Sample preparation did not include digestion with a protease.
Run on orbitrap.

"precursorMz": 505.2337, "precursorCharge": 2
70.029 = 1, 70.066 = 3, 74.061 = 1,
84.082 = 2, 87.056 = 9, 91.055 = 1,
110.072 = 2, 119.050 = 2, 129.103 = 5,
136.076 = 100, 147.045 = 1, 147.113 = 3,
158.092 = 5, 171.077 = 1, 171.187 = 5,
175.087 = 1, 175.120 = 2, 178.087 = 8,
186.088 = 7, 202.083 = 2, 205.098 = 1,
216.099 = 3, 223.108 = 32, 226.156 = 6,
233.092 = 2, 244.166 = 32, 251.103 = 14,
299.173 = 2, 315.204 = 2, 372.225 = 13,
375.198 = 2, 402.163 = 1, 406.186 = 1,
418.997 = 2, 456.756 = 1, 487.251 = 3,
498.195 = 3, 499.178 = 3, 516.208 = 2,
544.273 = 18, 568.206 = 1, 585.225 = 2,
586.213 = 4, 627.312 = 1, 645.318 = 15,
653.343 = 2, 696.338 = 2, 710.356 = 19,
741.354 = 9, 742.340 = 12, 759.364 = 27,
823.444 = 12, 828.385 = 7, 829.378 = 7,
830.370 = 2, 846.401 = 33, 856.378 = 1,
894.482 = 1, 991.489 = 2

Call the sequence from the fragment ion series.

Charge 2+ and m/z 505.2337 put the neutral mass of the precursor at 1008.453 Da.

y series | from C-terminus | start H2O + H+ (19.018):
y1 147.113: +128.095 = K
y2 244.166: +97.053 = P
y3 315.204: +71.038 = A
y4 372.225: +57.021 = G
y5 487.251: +115.026 = D
y6 544.273: +57.022 = G
y7 645.318: +101.045 = T
y8 759.364: +114.046 = N
y9 846.401: +87.037 = S
From the last y ion to the intact peptide (MH+): 163.06 = Y

The peptide matched here is YSNTGDGAPK; its mass is calculated as 1008.451 Da.

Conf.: 99%
Assignments:
m/z 147.11: y1
m/z 244.17: y2
m/z 315.20: y3
m/z 372.23: y4
m/z 487.25: y5
m/z 544.27: y6
m/z 645.32: y7
m/z 759.36: y8
m/z 846.40: y9
m/z 251.10: b2
m/z 129.10: y1-H2O
m/z 226.16: y2-H2O
m/z 627.31: y7-H2O
m/z 741.35: y8-H2O
m/z 742.34: y8-NH3
m/z 828.39: y9-H2O
m/z 829.38: y9-NH3
m/z 233.09: b2-H2O
m/z 223.11: a2
m/z 202.08: internal SN
m/z 216.10: internal NT
m/z 70.07: Imm-P
m/z 74.06: Imm-T
m/z 84.08: Imm-K-NH3
m/z 87.06: Imm-N
m/z 136.08: Imm-Y